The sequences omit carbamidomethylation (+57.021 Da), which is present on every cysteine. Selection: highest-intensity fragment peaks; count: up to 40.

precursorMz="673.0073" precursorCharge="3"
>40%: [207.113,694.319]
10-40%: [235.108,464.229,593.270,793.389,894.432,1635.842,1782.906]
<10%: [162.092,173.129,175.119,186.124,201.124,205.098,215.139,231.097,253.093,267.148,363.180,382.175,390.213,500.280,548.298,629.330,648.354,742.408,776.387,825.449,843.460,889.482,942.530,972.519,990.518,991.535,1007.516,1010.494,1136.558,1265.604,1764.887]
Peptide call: SFFGGKKEELTVTETGMR [99%]
PTMs: none
Monoisotopic mass: 2015.9986 Da
Precursor error: +0.7 ppm
Explained intensity: 90%
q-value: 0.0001
Source protein: Uncharacterized protein (NVIE_020970, A0A060HLJ3)
Residues: 58-75
Organism: Nitrososphaera viennensis
Fragment annotation:
175.12 → y(1)
363.18 → y(3)
464.23 → y(4)
593.27 → y(5)
694.32 → y(6)
793.39 → y(7)
894.43 → y(8)
1007.52 → y(9)
1136.56 → y(10)
1265.60 → y(11)
1635.84 → y(15)
1782.91 → y(16)
235.11 → b(2)
382.18 → b(3)
1010.49 → b(9)
1764.89 → y(16)-H2O
207.11 → a(2)
173.13 → internal-TV-CO
186.12 → internal-GK
201.12 → internal-TV
205.10 → internal-FG
215.14 → internal-LT
231.10 → internal-TE
390.21 → internal-FGGK

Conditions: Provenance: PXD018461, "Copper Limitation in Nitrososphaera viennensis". Taxon: Nitrososphaera viennensis EN76. Biomass filtered, bead-beating lysis, TRIzol protein extraction, methanol/acetone wash, in-solution Lys-C/trypsin digestion, desalting; 0.5 µg peptides on EASY-Spray C18, label-free DDA HCD on Q Exactive Plus. Recorded for this sample: strain: EN76; material: cells; treatment: copper limitation (TETA chelator); time: 13 days; extract: TRIzol protein extract. Protease: trypsin. Recorded on Q Exactive Plus. Peaks come from MaxQuant's processed lists, in which most multiply charged fragments are given as 1+.